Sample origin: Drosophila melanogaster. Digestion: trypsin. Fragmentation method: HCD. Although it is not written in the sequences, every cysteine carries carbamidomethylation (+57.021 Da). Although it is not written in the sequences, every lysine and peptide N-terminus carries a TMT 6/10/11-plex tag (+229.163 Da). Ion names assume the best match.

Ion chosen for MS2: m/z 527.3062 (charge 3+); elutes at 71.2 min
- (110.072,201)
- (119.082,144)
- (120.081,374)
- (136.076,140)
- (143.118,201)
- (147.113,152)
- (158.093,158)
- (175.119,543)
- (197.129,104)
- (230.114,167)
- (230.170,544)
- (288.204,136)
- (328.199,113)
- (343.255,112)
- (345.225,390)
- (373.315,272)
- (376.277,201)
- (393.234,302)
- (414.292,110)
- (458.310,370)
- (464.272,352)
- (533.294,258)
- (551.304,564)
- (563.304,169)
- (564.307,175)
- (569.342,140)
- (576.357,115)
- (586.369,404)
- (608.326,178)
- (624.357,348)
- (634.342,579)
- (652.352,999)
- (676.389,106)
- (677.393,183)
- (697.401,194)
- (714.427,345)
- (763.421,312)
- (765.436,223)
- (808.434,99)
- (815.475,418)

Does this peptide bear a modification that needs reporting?
None to report.

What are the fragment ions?
175.119 [y1+], 288.204 [y2+], 345.225 [y3+], 458.310 [y4+], 586.369 [y5+], 714.427 [y6+], 815.475 [y7+], 393.234 [b1+], 464.272 [b2+], 551.304 [b3+], 652.352 [b4+], 765.436 [b5+], 158.093 [y1-NH3+], 328.199 [y3-NH3+], 569.342 [y5-NH3+], 697.401 [y6-NH3+], 533.294 [b3-H2O+], 634.342 [b4-H2O+], 624.357 [a4+], 230.114 [TQ internal], 136.076 [Imm-Y], 230.170 [tag ion]

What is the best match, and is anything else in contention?
#1 YASTITQQLGIR (0.99)